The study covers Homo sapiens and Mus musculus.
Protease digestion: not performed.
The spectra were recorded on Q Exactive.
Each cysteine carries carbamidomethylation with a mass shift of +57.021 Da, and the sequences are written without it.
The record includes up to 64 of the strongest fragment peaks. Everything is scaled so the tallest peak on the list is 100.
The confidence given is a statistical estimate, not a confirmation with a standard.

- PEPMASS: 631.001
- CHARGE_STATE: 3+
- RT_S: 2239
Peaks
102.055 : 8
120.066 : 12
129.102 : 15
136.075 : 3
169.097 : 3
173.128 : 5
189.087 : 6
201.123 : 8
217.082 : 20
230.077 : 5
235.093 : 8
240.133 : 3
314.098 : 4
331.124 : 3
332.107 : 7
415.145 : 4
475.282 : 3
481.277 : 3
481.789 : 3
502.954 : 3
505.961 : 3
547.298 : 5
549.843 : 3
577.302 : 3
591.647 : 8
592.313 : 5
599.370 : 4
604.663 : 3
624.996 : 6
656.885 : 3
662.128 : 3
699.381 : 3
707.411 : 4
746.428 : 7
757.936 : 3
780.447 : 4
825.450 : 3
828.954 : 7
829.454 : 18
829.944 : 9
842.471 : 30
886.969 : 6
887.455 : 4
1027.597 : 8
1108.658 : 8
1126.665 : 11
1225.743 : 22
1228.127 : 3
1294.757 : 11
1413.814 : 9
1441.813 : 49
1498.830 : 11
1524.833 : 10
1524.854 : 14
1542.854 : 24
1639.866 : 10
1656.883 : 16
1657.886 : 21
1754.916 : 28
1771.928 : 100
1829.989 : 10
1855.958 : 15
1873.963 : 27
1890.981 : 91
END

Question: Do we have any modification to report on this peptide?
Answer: No, there is none to report.

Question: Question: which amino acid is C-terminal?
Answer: Threonine (T)

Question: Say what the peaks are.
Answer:
m/z 120.066: y1 +T
m/z 235.093: y2 +D
m/z 842.471: b7
m/z 1027.597: b9 +GK
m/z 1126.665: b10 +V
m/z 1225.743: b11 +V
m/z 656.885: b12++ +S
m/z 1441.813: b13 +E
m/z 1542.854: b14 +T
m/z 1656.883: b15 +N
m/z 828.954: b15++
m/z 1771.928: b16 +D
m/z 102.055: y1-H2O
m/z 217.082: y2-H2O
m/z 331.124: y3-H2O
m/z 332.107: y3-NH3
m/z 886.969: y16-NH3++
m/z 825.450: b7-NH3
m/z 1108.658: b10-H2O
m/z 1294.757: b12-H2O
m/z 1524.854: b14-H2O
m/z 1639.866: b15-NH3
m/z 1754.916: b16-NH3
m/z 1413.814: a13
m/z 624.996: precursor-H2O+++
m/z 1890.981: precursor
m/z 230.077: int ND
m/z 1657.886: b15 M+1

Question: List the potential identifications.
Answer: TTRRIVDGKVVSETNDT
Est. probability: 0.99
Competing matches: nothing close

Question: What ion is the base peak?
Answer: The peak at m/z 1771.928 is b16: the first 16 residues (TTRRIVDGKVVSETND), charge 1+.